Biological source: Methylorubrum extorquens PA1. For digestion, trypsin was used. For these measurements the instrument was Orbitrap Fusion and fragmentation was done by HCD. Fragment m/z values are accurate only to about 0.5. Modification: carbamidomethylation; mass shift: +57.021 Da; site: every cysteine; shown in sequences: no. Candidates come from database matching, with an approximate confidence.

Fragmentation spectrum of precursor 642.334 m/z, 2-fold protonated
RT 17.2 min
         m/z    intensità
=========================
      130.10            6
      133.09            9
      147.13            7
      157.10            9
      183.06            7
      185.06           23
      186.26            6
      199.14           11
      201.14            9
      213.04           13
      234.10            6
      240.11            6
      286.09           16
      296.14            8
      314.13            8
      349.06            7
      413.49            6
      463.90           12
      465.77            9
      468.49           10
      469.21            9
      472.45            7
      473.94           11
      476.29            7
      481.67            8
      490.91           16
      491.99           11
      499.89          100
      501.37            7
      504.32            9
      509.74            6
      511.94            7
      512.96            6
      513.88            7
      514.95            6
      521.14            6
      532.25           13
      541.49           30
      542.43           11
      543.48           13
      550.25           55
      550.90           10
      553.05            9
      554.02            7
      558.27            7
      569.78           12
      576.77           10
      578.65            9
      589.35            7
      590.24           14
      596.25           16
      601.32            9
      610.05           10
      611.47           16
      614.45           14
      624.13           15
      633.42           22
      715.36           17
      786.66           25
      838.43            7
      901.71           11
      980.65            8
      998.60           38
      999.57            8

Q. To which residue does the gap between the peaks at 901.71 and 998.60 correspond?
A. The difference is 96.89, which corresponds to proline (P), residue mass 97.05.

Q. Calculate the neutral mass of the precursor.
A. The m/z less the proton mass (1.00728), all multiplied by 2, is 1282.653 Da.

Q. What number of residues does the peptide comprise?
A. It contains 13 residues.

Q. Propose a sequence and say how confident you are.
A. LATPDATATAHSK
Conf.: 99%

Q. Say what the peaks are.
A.
mz,ion
130.10,y1-NH3
147.13,y1
157.10,a2
185.06,b2
234.10,y2
286.09,b3
499.89,y10++
541.49,y11-H2O++ or a6
543.48,y5
550.25,y11++
614.45,y6
633.42,precursor-H2O++
715.36,y7
786.66,y8
901.71,y9
980.65,y10-H2O
998.60,y10
999.57,y10 isotope